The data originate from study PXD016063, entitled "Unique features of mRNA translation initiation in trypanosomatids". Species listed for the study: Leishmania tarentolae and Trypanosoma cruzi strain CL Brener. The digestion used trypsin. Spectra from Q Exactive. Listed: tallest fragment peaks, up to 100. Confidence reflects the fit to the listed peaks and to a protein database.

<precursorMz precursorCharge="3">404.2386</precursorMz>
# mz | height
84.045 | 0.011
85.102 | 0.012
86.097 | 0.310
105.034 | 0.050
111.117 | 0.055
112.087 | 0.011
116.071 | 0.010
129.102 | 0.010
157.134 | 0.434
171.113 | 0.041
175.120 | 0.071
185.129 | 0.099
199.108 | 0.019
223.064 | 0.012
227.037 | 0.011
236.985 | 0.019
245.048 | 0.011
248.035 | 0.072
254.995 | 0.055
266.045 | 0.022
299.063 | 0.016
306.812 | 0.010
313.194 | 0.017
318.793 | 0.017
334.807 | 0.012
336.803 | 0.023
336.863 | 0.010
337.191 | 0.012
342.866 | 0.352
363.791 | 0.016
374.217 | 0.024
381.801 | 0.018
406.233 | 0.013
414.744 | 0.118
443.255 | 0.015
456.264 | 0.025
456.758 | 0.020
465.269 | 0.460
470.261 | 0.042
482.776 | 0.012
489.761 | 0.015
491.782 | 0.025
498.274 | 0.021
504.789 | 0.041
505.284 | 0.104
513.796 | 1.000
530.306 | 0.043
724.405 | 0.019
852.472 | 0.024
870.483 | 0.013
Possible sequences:
1. ALPTQRGIAQR | high, 99%
Modifications: none; Molecular formula: C51H91N19O15; Calculated mass: 1209.6942 Da; Bond coverage: 5 of 10; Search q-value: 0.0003
Fragment matches: 513.796 (y9 2+), 465.269 (y8 2+), 157.134 (a2), 342.866 (y9 3+), 86.097 (imm L/I), 414.744 (y7 2+), 505.284 (y9-NH3 2+), 185.129 (b2), 175.120 (y1), 504.789 (y9-H2O 2+), 171.113 (GI internal), 456.264 (y8-H2O 2+), 374.217 (y3), 456.758 (y8-NH3 2+), 199.108 (PT internal), 406.233 (y7-NH3 2+), 112.087 (imm R-NH3), 84.045 (imm Q-NH3)